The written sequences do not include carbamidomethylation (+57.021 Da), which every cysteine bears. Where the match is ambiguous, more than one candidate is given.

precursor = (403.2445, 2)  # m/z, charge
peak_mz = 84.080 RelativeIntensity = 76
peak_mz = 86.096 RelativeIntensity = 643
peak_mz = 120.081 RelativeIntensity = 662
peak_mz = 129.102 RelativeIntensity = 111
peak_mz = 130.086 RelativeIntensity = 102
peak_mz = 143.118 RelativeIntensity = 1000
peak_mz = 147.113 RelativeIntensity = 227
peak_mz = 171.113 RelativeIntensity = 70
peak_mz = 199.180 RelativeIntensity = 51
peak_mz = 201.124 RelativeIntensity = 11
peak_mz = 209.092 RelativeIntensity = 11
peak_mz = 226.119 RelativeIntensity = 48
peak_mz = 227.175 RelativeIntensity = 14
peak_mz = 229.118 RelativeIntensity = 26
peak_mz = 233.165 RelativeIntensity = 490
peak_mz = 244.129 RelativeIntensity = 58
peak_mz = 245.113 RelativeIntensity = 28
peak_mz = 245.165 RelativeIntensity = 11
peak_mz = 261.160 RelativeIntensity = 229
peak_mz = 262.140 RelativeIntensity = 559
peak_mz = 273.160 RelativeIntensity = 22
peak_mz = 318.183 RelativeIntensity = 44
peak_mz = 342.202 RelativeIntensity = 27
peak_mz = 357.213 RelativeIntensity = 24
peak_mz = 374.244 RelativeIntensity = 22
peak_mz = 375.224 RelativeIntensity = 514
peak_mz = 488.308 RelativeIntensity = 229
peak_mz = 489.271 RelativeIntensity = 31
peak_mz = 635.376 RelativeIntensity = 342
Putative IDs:
1. GLFIIDK 99%
Modifications: none
Precursor error: -0.1 ppm
Share of listed intensity explained: 98%
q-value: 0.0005
Residues whose order the peaks leave open: G1-L2
Annotation:
84.080: immonium K-NH3
86.096: immonium L/I
120.081: immonium F
129.102: y1-H2O
130.086: y1-NH3
143.118: a2
147.113: y1
171.113: b2
199.180: internal II-CO
201.124: internal ID-CO
227.175: internal II
229.118: internal ID
233.165: internal LF-CO
244.129: y2-H2O
245.113: y2-NH3
261.160: internal LF
262.140: y2
318.183: b3
342.202: internal IID
357.213: y3-H2O
374.244: internal LFI
375.224: y3
488.308: y4
489.271: internal FIID
635.376: y5

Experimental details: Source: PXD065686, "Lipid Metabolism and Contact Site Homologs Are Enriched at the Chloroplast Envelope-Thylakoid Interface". The sample material stems from Lathyrus oleraceus. Conditions of this sample: material: chloroplast membrane fraction; extract: sucrose gradient membrane fraction, in-gel tryptic digest. Digestion was done with trypsin. Tandem mass spectra were obtained on Orbitrap Eclipse.